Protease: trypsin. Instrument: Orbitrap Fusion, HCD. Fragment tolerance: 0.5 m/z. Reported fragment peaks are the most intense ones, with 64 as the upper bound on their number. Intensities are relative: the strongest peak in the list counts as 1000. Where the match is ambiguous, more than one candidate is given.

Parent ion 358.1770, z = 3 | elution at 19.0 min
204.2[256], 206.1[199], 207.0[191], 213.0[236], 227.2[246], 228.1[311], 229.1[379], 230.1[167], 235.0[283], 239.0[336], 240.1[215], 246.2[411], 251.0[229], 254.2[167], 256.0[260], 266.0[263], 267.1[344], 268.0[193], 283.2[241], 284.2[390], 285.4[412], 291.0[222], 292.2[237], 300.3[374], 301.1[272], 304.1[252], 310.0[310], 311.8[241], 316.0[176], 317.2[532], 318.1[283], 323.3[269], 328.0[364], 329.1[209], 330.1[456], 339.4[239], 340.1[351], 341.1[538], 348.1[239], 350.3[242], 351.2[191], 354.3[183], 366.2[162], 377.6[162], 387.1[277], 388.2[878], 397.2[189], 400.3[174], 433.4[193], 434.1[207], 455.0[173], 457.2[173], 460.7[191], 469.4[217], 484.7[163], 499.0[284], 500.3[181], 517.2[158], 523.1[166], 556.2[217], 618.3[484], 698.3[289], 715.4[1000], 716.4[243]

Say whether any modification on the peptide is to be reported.
No, none to report.

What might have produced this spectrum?
* YGHPTEAAAR, 0.99

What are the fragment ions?
715.4 -> y7 | 388.2 -> y4 | 317.2 -> y3 | 618.3 -> y6 | 330.1 -> a3 | 246.2 -> y2 | 340.1 -> b3-H2O | 228.1 -> y2-H2O or b4²⁺ | 310.0 -> y6²⁺ | 716.4 -> y7 M+1 | 556.2 -> b5 | 517.2 -> y5

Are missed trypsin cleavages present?
No missed cleavages.